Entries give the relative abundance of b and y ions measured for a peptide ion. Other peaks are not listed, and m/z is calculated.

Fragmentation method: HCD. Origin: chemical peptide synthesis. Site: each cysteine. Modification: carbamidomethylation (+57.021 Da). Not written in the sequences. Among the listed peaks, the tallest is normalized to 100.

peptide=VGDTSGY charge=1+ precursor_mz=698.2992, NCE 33
157.10	26	b2
182.08	36	y1
239.10	39	y2
272.12	100	b3
326.13	43	y3
373.17	57	b4
427.18	22	y4
460.20	31	b5
517.23	14	b6
599.23	7	y6

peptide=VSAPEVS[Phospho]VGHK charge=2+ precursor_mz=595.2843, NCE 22
147.11	2	y1
187.11	6	b2
258.14	5	b3
341.19	4	y3
440.26	3	y4
466.72	100	y8²⁺
484.24	2	b5
502.23	55	y9²⁺
545.75	16	y10²⁺
583.31	2	b6
607.26	8	y5
706.33	4	y6
932.42	48	y8
1003.46	8	y9
1090.49	4	y10

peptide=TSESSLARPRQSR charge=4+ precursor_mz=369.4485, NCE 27
175.12	2	y1
189.09	13	b2
322.19	2	y5²⁺
357.54	3	y9³⁺
386.55	34	y10³⁺
429.57	55	y11³⁺
435.75	2	y7²⁺
458.58	100	y12³⁺
535.81	6	y9²⁺
579.33	12	y10²⁺
643.85	1	y11²⁺

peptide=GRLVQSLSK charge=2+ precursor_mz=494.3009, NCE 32
147.11	51	y1
214.13	7	b2
234.14	100	y2
277.67	9	b5²⁺
321.19	13	b6²⁺
327.21	3	b3
347.23	10	y3
377.73	2	b7²⁺
421.25	9	b8²⁺
426.28	14	b4
434.26	13	y4
465.79	2	y8²⁺
554.34	29	b5
562.32	7	y5
641.37	77	b6
661.39	6	y6
754.46	66	b7
774.47	9	y7
841.49	39	b8

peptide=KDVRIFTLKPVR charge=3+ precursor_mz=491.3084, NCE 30
175.12	42	y1
244.13	12	b2
250.17	8	y4²⁺
357.24	8	y6²⁺
371.24	100	y3
380.23	4	b6²⁺
430.75	8	b7²⁺
487.30	4	b8²⁺
499.34	25	y4
551.34	12	b9²⁺
612.42	12	y5
614.90	54	y10²⁺
672.41	71	y11²⁺
713.47	8	y6
860.50	4	b7
973.58	12	b8

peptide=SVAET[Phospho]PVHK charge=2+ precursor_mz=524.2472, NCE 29
147.11	7	y1
187.11	48	b2
258.14	10	b3
284.17	10	y2
331.16	2	y5²⁺
387.19	2	b4
431.20	37	y7²⁺
480.29	29	y4
480.73	4	y8²⁺
661.31	7	y5
790.35	13	y6
861.39	100	y7
901.38	3	b8

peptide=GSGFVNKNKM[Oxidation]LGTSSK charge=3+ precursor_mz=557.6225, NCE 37
145.06	52	b2
147.11	66	y1
202.08	10	b3
234.14	56	y2
321.18	31	y3
349.15	13	b4
422.22	27	y4
479.25	94	y5
491.26	22	y9²⁺
555.30	8	y10²⁺
592.33	75	y6
612.32	100	y11²⁺
661.86	85	y12²⁺
735.39	28	y13²⁺
739.37	37	y7
763.90	41	y14²⁺
867.46	19	y8
981.50	37	y9

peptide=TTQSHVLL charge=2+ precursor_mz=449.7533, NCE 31
132.10	97	y1
203.10	84	b2
245.19	65	y2
278.13	16	b5²⁺
327.66	13	b6²⁺
399.23	10	y7²⁺
418.19	6	b4
481.31	26	y4
555.25	100	b5
654.32	97	b6
696.40	42	y6
767.40	23	b7
797.45	19	y7

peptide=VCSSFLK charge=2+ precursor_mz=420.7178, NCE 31
147.11	37	y1
260.11	11	b2
260.20	25	y2
371.18	6	y6²⁺
407.27	14	y3
494.30	14	y4
581.33	71	y5
741.36	100	y6